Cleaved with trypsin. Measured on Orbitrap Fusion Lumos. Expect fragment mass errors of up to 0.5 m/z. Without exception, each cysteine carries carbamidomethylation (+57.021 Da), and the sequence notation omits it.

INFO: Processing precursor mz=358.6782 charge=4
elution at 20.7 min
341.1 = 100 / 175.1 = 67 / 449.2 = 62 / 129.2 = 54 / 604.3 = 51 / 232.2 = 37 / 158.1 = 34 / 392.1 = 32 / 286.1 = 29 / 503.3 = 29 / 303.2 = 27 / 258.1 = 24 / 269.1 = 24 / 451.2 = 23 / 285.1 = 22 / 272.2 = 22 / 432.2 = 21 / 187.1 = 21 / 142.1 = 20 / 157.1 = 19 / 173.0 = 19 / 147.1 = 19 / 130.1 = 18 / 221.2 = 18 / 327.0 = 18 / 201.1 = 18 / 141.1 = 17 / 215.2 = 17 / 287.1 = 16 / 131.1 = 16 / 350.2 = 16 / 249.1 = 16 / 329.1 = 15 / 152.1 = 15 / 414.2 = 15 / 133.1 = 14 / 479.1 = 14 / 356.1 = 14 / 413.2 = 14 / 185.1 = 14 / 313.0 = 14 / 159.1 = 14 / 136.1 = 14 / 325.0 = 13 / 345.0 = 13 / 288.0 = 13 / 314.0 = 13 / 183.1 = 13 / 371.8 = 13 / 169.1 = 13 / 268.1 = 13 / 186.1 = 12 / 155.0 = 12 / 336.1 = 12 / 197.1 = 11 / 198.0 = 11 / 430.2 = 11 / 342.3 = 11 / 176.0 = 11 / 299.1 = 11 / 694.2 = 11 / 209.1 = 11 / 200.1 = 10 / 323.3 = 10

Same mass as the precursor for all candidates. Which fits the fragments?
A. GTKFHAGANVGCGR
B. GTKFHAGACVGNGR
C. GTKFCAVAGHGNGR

Answer: A, GTKFHAGANVGCGR. Per candidate, the matched b and y ions number 9 for A, 7 for B and 6 for C.

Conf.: 99%
Peaks accounted for:
mz,ion
175.1,y1
232.2,y2
392.1,y3
449.2,y4
350.2,b7++
141.1,b2-H2O